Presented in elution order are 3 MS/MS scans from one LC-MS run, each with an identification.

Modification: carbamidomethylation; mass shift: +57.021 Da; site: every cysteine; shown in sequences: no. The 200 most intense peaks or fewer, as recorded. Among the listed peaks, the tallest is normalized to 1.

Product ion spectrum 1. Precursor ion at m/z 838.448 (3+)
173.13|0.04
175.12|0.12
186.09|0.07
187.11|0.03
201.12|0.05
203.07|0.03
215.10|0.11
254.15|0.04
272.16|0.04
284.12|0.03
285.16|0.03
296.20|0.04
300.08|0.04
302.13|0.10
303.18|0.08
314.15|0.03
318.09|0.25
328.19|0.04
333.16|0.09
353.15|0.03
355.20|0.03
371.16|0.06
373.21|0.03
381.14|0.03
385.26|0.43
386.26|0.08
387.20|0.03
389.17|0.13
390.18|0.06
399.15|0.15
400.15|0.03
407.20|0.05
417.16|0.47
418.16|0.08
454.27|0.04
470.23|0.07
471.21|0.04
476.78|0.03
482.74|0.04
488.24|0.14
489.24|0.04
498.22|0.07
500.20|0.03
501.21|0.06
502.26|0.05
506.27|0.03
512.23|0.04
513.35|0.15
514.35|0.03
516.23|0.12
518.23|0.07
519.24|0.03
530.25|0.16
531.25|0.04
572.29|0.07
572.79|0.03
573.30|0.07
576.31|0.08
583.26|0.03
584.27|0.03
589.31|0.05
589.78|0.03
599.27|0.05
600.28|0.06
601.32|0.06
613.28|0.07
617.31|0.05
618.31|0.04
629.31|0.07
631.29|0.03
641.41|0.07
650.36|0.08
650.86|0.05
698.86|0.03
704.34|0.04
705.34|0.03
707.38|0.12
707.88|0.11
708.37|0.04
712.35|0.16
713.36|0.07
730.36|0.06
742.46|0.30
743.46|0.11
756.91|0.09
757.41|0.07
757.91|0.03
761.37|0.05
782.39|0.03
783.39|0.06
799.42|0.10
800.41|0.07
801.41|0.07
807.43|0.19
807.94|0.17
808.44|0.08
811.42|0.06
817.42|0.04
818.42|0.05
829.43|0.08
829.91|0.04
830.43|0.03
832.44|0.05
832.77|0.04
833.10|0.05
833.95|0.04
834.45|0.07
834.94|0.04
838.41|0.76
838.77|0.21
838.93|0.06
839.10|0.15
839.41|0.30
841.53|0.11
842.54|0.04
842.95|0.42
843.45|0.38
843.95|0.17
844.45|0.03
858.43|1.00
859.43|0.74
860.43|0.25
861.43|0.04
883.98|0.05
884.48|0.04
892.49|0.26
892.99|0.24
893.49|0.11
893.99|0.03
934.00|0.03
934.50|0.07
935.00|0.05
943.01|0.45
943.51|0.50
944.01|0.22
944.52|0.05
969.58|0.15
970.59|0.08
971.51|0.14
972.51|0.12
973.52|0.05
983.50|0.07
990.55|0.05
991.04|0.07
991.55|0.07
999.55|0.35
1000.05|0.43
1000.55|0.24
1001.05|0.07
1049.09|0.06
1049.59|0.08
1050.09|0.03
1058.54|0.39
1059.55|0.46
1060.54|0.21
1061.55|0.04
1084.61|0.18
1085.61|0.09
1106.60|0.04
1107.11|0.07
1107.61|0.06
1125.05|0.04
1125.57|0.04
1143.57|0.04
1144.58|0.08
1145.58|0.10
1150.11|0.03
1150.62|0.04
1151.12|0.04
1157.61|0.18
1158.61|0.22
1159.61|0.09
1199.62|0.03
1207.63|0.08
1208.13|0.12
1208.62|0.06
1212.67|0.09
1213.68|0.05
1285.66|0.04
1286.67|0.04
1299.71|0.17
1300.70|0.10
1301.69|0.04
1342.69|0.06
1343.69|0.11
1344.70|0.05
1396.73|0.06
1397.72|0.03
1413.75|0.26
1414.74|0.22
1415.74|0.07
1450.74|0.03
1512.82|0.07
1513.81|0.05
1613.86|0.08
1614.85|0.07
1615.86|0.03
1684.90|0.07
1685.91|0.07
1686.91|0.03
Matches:
1. VN(+0.98)SDVLTVATVNSQDQVTQKPLR (prob. 0.95)
Theoretical neutral mass: 2512.3133 Da
Matched intensity: 60%
Bonds covered: 21 of 22
Neutral mass: 2512.322 Da
Peak labels: [(175.12, "y1"), (385.26, "y3"), (513.35, "y4"), (641.41, "y5"), (742.46, "y6"), (841.53, "y7"), (969.58, "y8"), (1084.61, "y9"), (1212.67, "y10"), (1299.71, "y11"), (650.36, "y11^2"), (1413.75, "y12"), (707.38, "y12^2"), (1512.82, "y13"), (756.91, "y13^2"), (1613.86, "y14"), (807.43, "y14^2"), (1684.90, "y15"), (842.95, "y15^2"), (892.49, "y16^2"), (943.01, "y17^2"), (999.55, "y18^2"), (1049.09, "y19^2"), (1106.60, "y20^2"), (1150.11, "y21^2"), (1207.63, "y22^2"), (215.10, "b2"), (302.13, "b3"), (417.16, "b4"), (516.23, "b5"), (629.31, "b6"), (730.36, "b7"), (829.43, "b8"), (476.78, "y8-NH3^2"), (1396.73, "y12-NH3"), (698.86, "y12-NH3^2"), (833.95, "y15-H2O^2"), (834.45, "y15-NH3^2"), (883.98, "y16-NH3^2"), (934.00, "y17-H2O^2"), (934.50, "y17-NH3^2"), (990.55, "y18-H2O^2"), (991.04, "y18-NH3^2"), (284.12, "b3-H2O"), (399.15, "b4-H2O"), (498.22, "b5-H2O"), (712.35, "b7-H2O"), (811.42, "b8-H2O"), (983.50, "b10-H2O"), (187.11, "a2"), (389.17, "a4"), (488.24, "a5"), (601.32, "a6"), (832.44, "prec-H2O^3"), (173.13, "int(TV-CO)"), (201.12, "int(TV)"), (203.07, "int(N(+0.98)S)"), (254.15, "int(TVA-H2O)"), (272.16, "int(TVA)"), (300.08, "int(N(+0.98)SD-H2O)"), (318.09, "int(N(+0.98)SD)"), (328.19, "int(DVL)"), (373.21, "int(TVAT)"), (386.26, "y3 M+1"), (390.18, "a4 M+1"), (400.15, "b4-H2O M+1"), (418.16, "b4 M+1"), (489.24, "a5 M+1"), (514.35, "y4 M+1"), (650.86, "y11^2 M+1"), (707.88, "y12^2 M+1"), (708.37, "y12^2 M+2"), (713.36, "b7-H2O M+1"), (743.46, "y6 M+1"), (757.41, "y13^2 M+1"), (757.91, "y13^2 M+2"), (807.94, "y14^2 M+1"), (808.44, "y14^2 M+2"), (830.43, "b8 M+1"), (832.77, "prec-H2O^3 M+1"), (833.10, "prec-H2O^3 M+2"), (834.94, "y15-NH3^2 M+1"), (842.54, "y7 M+1"), (843.45, "y15^2 M+1"), (843.95, "y15^2 M+2"), (844.45, "y15^2 M+3"), (884.48, "y16-NH3^2 M+1"), (892.99, "y16^2 M+1"), (893.49, "y16^2 M+2"), (893.99, "y16^2 M+3"), (935.00, "y17-NH3^2 M+1"), (943.51, "y17^2 M+1"), (944.01, "y17^2 M+2"), (944.52, "y17^2 M+3"), (970.59, "y8 M+1"), (991.55, "y18-NH3^2 M+1"), (1000.05, "y18^2 M+1"), (1000.55, "y18^2 M+2"), (1001.05, "y18^2 M+3"), (1049.59, "y19^2 M+1"), (1050.09, "y19^2 M+2"), (1085.61, "y9 M+1"), (1107.11, "y20^2 M+1"), (1107.61, "y20^2 M+2"), (1150.62, "y21^2 M+1"), (1151.12, "y21^2 M+2"), (1208.13, "y22^2 M+1"), (1208.62, "y22^2 M+2"), (1213.68, "y10 M+1"), (1300.70, "y11 M+1"), (1301.69, "y11 M+2"), (1397.72, "y12-NH3 M+1"), (1414.74, "y12 M+1"), (1415.74, "y12 M+2"), (1513.81, "y13 M+1"), (1614.85, "y14 M+1"), (1615.86, "y14 M+2"), (1685.91, "y15 M+1"), (1686.91, "y15 M+2")]

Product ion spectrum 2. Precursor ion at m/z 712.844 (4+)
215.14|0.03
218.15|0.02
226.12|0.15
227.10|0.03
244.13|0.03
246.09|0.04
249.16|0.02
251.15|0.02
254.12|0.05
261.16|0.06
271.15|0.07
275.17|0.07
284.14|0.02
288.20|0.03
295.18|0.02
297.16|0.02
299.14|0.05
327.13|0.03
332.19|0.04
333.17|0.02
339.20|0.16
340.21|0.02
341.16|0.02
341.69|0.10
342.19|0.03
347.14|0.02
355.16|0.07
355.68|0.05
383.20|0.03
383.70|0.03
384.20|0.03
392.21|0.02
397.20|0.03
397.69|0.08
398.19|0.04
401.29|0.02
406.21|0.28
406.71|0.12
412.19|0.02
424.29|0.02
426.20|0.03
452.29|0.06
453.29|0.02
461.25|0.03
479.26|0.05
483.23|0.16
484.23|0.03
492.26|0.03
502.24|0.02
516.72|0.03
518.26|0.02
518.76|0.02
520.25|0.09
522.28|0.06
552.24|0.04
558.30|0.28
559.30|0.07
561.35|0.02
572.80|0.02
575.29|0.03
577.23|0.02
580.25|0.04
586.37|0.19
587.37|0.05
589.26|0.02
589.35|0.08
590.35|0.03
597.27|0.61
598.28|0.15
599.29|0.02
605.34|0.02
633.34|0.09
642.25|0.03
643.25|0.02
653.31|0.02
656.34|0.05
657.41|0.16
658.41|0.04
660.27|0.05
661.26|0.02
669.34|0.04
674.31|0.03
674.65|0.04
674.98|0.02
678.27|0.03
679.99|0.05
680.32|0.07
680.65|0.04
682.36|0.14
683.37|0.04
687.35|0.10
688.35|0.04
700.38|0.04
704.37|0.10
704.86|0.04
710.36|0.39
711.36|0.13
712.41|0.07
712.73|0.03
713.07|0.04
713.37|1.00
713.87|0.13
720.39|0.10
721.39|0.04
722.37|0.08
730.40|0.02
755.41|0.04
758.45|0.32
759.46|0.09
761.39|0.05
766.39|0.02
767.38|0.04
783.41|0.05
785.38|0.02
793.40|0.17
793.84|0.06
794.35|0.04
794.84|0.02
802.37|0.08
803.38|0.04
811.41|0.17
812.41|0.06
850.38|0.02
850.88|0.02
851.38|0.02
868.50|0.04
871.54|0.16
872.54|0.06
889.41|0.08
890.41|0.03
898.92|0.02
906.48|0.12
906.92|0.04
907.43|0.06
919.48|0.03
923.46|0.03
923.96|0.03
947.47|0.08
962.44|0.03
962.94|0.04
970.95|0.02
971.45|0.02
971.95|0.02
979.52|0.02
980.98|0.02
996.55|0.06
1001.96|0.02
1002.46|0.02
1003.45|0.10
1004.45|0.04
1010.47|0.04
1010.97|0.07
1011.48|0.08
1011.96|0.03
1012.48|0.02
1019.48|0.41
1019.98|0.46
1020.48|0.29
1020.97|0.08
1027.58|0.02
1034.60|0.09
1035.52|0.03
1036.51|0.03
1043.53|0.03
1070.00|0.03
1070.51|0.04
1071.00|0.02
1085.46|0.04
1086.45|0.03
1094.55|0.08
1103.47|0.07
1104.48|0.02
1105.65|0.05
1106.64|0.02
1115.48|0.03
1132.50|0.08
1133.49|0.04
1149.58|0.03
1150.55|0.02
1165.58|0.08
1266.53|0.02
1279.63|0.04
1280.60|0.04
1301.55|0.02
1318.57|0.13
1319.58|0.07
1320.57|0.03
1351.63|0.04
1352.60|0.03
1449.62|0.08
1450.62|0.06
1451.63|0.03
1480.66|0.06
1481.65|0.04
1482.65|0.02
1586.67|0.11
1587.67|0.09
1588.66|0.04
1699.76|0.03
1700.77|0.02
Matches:
1. NRPN(+0.98)NITPQLIHMWENSDEPWGAK (prob. 0.85)
2. NRPNN(+0.98)ITPQLIHMWENSDEPWGAK (prob. 0.15)
The doubt is over which residue is modified.
Theoretical neutral mass: 2847.3399 Da
Matched intensity: 58%
Bonds covered: 21 of 23
Neutral mass: 2847.347 Da
Peak labels for the leading candidate: [(218.15, "y2"), (275.17, "y3"), (461.25, "y4"), (558.30, "y5"), (687.35, "y6"), (802.37, "y7"), (889.41, "y8"), (1003.45, "y9"), (1132.50, "y10"), (1318.57, "y11"), (1449.62, "y12"), (1586.67, "y13"), (793.84, "y13^2"), (1699.76, "y14"), (850.38, "y14^2"), (906.92, "y15^2"), (970.95, "y16^2"), (1019.48, "y17^2"), (679.99, "y17^3"), (1070.00, "y18^2"), (271.15, "b2"), (483.23, "b4"), (597.27, "b5"), (299.14, "b5^2"), (710.36, "b6"), (355.68, "b6^2"), (811.41, "b7"), (406.21, "b7^2"), (700.38, "b12^2"), (923.46, "b15^2"), (1351.63, "b23^2"), (669.34, "y6-H2O"), (1301.55, "y11-NH3"), (962.44, "y16-NH3^2"), (1010.47, "y17-H2O^2"), (1010.97, "y17-NH3^2"), (1280.60, "y22-H2O^2"), (254.12, "b2-NH3"), (580.25, "b5-NH3"), (793.40, "b7-H2O"), (397.20, "b7-H2O^2"), (397.69, "b7-NH3^2"), (682.36, "a6"), (783.41, "a7"), (215.14, "int(IT)"), (226.12, "int(PQ)"), (227.10, "int(EP)"), (251.15, "int(IH)"), (284.14, "int(PW)"), (327.13, "int(PN(+0.98)N)"), (339.20, "int(PQL)"), (341.16, "int(PWG)"), (452.29, "int(PQLI)"), (589.35, "int(PQLIH)"), (720.39, "int(PQLIHM)"), (340.21, "int(PQL) M+1"), (398.19, "b7-NH3^2 M+1"), (406.71, "b7^2 M+1"), (453.29, "int(PQLI) M+1"), (484.23, "b4 M+1"), (559.30, "y5 M+1"), (590.35, "int(PQLIH) M+1"), (598.28, "b5 M+1"), (599.29, "b5 M+2"), (680.32, "y17^3 M+1"), (680.65, "y17^3 M+2"), (683.37, "a6 M+1"), (688.35, "y6 M+1"), (711.36, "b6 M+1"), (721.39, "int(PQLIHM) M+1"), (794.35, "y13^2 M+1"), (803.38, "y7 M+1"), (812.41, "b7 M+1"), (850.88, "y14^2 M+1"), (851.38, "y14^2 M+2"), (890.41, "y8 M+1"), (907.43, "y15^2 M+1"), (923.96, "b15^2 M+1"), (962.94, "y16-NH3^2 M+1"), (971.45, "y16^2 M+1"), (971.95, "y16^2 M+2"), (1004.45, "y9 M+1"), (1011.48, "y17-NH3^2 M+1"), (1011.96, "y17-NH3^2 M+2"), (1012.48, "y17-NH3^2 M+3"), (1019.98, "y17^2 M+1"), (1020.48, "y17^2 M+2"), (1020.97, "y17^2 M+3"), (1070.51, "y18^2 M+1"), (1071.00, "y18^2 M+2"), (1133.49, "y10 M+1"), (1319.58, "y11 M+1"), (1320.57, "y11 M+2"), (1450.62, "y12 M+1"), (1451.63, "y12 M+2"), (1587.67, "y13 M+1"), (1588.66, "y13 M+2"), (1700.77, "y14 M+1")]

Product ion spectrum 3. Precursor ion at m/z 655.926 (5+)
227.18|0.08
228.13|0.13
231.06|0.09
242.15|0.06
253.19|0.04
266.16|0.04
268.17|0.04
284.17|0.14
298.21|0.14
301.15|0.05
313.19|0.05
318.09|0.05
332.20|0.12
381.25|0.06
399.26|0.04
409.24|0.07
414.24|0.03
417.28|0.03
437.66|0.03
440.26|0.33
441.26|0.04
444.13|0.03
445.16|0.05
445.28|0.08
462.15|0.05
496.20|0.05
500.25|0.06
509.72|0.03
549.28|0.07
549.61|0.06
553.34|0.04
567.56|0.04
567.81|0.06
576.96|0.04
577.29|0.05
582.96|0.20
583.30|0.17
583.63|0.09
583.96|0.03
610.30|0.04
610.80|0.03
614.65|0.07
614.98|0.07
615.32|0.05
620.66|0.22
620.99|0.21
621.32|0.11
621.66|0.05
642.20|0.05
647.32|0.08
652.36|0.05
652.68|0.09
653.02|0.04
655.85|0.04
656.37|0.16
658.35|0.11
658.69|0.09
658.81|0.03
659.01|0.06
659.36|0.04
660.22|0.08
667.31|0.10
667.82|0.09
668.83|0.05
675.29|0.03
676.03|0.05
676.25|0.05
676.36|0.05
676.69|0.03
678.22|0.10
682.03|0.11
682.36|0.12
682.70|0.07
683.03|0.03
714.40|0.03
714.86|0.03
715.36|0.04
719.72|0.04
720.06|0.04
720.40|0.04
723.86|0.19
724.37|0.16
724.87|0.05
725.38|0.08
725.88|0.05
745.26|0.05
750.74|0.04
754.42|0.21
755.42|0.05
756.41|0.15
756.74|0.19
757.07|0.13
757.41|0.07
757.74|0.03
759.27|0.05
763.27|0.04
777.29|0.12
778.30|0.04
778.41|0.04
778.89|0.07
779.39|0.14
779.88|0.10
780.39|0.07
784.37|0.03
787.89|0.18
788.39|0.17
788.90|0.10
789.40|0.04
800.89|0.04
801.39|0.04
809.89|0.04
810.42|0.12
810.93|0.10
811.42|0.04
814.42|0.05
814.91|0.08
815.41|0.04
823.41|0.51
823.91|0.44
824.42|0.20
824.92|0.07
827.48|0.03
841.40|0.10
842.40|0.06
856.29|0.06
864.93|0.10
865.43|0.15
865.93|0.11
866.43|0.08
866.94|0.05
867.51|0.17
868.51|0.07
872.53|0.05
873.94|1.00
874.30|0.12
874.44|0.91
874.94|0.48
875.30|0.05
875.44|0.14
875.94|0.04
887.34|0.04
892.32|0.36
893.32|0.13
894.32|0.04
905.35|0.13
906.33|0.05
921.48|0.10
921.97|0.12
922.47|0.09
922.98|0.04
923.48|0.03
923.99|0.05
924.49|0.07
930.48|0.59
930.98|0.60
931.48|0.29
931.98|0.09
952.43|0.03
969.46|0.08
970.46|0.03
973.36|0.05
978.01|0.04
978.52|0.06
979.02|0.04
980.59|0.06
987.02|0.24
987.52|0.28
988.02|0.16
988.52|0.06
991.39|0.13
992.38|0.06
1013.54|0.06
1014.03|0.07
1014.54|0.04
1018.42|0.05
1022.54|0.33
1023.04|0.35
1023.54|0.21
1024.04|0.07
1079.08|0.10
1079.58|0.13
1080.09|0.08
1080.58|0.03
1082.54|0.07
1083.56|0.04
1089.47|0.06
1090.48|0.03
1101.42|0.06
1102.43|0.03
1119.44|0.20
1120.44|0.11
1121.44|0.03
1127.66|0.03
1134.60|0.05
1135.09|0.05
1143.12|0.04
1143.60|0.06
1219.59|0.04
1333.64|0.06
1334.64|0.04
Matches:
1. DVN(+0.98)DSGSSEVQIALLTAQINHLQGHFSEHK (prob. 0.98)
Theoretical neutral mass: 3274.5854 Da
Matched intensity: 74%
Bonds covered: 21 of 29
Neutral mass: 3274.594 Da
Peak labels: [(284.17, "y2"), (500.25, "y4"), (647.32, "y5"), (784.37, "y6"), (841.40, "y7"), (969.46, "y8"), (1082.54, "y9"), (1219.59, "y10"), (610.30, "y10^2"), (1333.64, "y11"), (723.86, "y12^2"), (787.89, "y13^2"), (823.41, "y14^2"), (549.28, "y14^3"), (873.94, "y15^2"), (582.96, "y15^3"), (930.48, "y16^2"), (620.66, "y16^3"), (987.02, "y17^2"), (658.35, "y17^3"), (1022.54, "y18^2"), (682.03, "y18^3"), (1079.08, "y19^2"), (719.72, "y19^3"), (1143.12, "y20^2"), (445.16, "b4"), (763.27, "b8"), (892.32, "b9"), (991.39, "b10"), (1119.44, "b11"), (266.16, "y2-H2O"), (952.43, "y8-NH3"), (658.81, "y11-NH3^2"), (714.86, "y12-H2O^2"), (715.36, "y12-NH3^2"), (778.89, "y13-H2O^2"), (779.39, "y13-NH3^2"), (814.42, "y14-H2O^2"), (814.91, "y14-NH3^2"), (864.93, "y15-H2O^2"), (921.48, "y16-H2O^2"), (978.01, "y17-H2O^2"), (1013.54, "y18-H2O^2"), (1134.60, "y20-NH3^2"), (745.26, "b8-H2O"), (874.30, "b9-H2O"), (227.18, "int(LL)"), (228.13, "int(VQ)"), (231.06, "int(N(+0.98)D)"), (242.15, "int(QI)"), (298.21, "int(IAL)"), (301.15, "int(TAQ)"), (313.19, "int(QIA)"), (318.09, "int(N(+0.98)DS)"), (399.26, "int(ALLT)"), (414.24, "int(LTAQ)"), (549.61, "y14^3 M+1"), (583.30, "y15^3 M+1"), (583.63, "y15^3 M+2"), (583.96, "y15^3 M+3"), (610.80, "y10^2 M+1"), (620.99, "y16^3 M+1"), (621.32, "y16^3 M+2"), (621.66, "y16^3 M+3"), (658.69, "y17^3 M+1"), (659.01, "y17^3 M+2"), (659.36, "y17^3 M+3"), (682.36, "y18^3 M+1"), (682.70, "y18^3 M+2"), (683.03, "y18^3 M+3"), (720.06, "y19^3 M+1"), (720.40, "y19^3 M+2"), (724.37, "y12^2 M+1"), (724.87, "y12^2 M+2"), (725.38, "y12^2 M+3"), (779.88, "y13-NH3^2 M+1"), (780.39, "y13-NH3^2 M+2"), (788.39, "y13^2 M+1"), (788.90, "y13^2 M+2"), (789.40, "y13^2 M+3"), (815.41, "y14-NH3^2 M+1"), (823.91, "y14^2 M+1"), (824.42, "y14^2 M+2"), (824.92, "y14^2 M+3"), (842.40, "y7 M+1"), (865.43, "y15-H2O^2 M+1"), (865.93, "y15-H2O^2 M+2"), (866.43, "y15-H2O^2 M+3"), (874.44, "y15^2 M+1"), (874.94, "y15^2 M+2"), (875.30, "b9-H2O M+1"), (875.44, "y15^2 M+3"), (893.32, "b9 M+1"), (894.32, "b9 M+2"), (921.97, "y16-H2O^2 M+1"), (922.47, "y16-H2O^2 M+2"), (922.98, "y16-H2O^2 M+3"), (930.98, "y16^2 M+1"), (931.48, "y16^2 M+2"), (931.98, "y16^2 M+3"), (970.46, "y8 M+1"), (978.52, "y17-H2O^2 M+1"), (979.02, "y17-H2O^2 M+2"), (987.52, "y17^2 M+1"), (988.02, "y17^2 M+2"), (988.52, "y17^2 M+3"), (992.38, "b10 M+1"), (1014.03, "y18-H2O^2 M+1"), (1014.54, "y18-H2O^2 M+2"), (1023.04, "y18^2 M+1"), (1023.54, "y18^2 M+2"), (1024.04, "y18^2 M+3"), (1079.58, "y19^2 M+1"), (1080.09, "y19^2 M+2"), (1080.58, "y19^2 M+3"), (1120.44, "b11 M+1"), (1121.44, "b11 M+2"), (1135.09, "y20-NH3^2 M+1"), (1143.60, "y20^2 M+1"), (1334.64, "y11 M+1")]

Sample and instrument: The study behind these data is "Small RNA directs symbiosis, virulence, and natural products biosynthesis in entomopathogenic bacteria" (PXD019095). Sample origin: Photorhabdus laumondii. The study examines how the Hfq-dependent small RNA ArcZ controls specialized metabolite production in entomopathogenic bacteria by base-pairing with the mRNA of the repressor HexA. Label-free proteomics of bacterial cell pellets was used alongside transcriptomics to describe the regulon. The enzyme used for digestion was trypsin. The mass spectrometer was Q Exactive.